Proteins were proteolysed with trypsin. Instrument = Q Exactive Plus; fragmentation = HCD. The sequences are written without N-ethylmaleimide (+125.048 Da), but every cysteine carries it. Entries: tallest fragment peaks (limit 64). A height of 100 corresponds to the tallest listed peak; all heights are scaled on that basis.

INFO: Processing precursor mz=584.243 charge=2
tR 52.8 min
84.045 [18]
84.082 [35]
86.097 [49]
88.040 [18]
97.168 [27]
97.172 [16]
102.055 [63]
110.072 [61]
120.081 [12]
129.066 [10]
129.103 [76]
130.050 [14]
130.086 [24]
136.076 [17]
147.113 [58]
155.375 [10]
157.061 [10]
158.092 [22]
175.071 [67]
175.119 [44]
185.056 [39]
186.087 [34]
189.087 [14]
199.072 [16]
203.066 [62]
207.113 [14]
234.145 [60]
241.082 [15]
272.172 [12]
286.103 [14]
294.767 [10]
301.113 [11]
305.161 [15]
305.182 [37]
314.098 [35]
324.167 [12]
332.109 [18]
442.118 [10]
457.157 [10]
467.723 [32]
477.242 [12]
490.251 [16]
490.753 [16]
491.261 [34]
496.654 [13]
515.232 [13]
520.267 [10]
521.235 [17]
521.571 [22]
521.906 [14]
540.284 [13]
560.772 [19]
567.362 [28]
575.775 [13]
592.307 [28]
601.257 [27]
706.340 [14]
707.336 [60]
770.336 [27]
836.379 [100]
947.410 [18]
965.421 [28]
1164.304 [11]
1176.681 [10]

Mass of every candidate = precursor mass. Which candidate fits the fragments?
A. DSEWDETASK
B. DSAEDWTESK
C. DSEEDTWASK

Candidate C. Matched b and y ions per candidate: 7 for A, 4 for B and 10 for C.

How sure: confident
Interpreted peaks: 84.045: immonium E-H2O, 84.082: immonium K-NH3, 88.040: a1, 102.055: immonium E, 129.103: y1-H2O, 130.086: y1-NH3, 147.113: y1, 175.071: a2, 185.056: b2-H2O, 203.066: b2, 234.145: y2, 305.182: y3, 314.098: b3-H2O, 332.109: b3, 491.261: y4, 592.307: y5, 707.336: y6, 836.379: y7, 947.410: y8-H2O, 965.421: y8